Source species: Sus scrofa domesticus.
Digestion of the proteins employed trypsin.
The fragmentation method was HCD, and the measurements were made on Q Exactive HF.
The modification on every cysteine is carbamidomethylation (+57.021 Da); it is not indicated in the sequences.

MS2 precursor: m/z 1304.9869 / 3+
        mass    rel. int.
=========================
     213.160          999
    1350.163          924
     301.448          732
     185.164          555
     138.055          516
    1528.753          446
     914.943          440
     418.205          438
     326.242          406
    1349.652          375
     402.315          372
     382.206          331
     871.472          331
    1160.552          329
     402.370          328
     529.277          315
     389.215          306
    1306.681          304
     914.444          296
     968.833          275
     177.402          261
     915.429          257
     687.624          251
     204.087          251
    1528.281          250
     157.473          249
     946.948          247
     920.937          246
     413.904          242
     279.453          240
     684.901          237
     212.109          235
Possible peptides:
1) VLIFQEENEIPANVFVKDPVSSPAEGKEELADENR [0.60]
Measured neutral mass: 3911.939 Da
Assignments: 213.160 -> b2; 1350.163 -> y25²⁺ 13C; 185.164 -> a2; 914.943 -> y17²⁺ 13C; 418.205 -> y3; 326.242 -> b3; 1349.652 -> y25²⁺; 382.206 -> internal PANV; 1160.552 -> y10; 529.277 -> internal PANVF; 389.215 -> internal IFQ; 914.444 -> y17²⁺